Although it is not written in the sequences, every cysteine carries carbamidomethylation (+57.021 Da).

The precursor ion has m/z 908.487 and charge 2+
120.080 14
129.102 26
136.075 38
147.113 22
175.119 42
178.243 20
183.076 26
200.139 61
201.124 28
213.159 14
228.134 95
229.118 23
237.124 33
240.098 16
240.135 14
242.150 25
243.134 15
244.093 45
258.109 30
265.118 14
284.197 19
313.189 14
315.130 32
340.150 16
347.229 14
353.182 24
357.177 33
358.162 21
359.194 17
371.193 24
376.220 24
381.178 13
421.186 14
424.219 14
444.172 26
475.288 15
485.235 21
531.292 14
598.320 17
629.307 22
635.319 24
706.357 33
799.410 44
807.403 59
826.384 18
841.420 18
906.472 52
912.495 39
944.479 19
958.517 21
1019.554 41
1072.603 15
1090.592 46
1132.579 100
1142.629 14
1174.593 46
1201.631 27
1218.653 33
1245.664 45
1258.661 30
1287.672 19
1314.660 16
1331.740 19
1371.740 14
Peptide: NLEQLQAIVTACVQTK - 99%
PTMs: only the fixed ones | Formula: C77H134N22O26S | Monoisotopic mass: 1814.9560 Da | Bond coverage: 13 of 15 | From protein: Fructose-1,6-bisphosphate aldolase, class II (fba, A0A2A6ECV4) | Position in protein: 34-49 | Species: Prevotella intermedia | Observed mass: 1814.959 Da | Peptide ends: one end was not made by the enzyme | Stretches of unproven order: N1-L2, Q14-T15
What each peak is:
228.134 → b2
200.139 → a2
807.403 → y7
906.472 → y8
1090.592 → y10
1019.554 → y9
1218.653 → y11
357.177 → b3
706.357 → y6
1201.631 → y11-17
129.102 → y1-18
353.182 → int. LEQ-18
635.319 → y5
371.193 → int. LEQ
376.220 → y3
147.113 → y1
485.235 → b4
1331.740 → y12
284.197 → int. AIV
598.320 → b5
359.194 → y3-17
340.150 → b3-17
475.288 → y4
313.189 → int. LQA

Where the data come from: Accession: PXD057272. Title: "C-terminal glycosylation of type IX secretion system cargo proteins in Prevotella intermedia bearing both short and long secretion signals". The sample under study is from Prevotella intermedia ATCC 25611 = DSM 20706. Protein cleavage by trypsin. Instrument for these spectra: Orbitrap Fusion Lumos.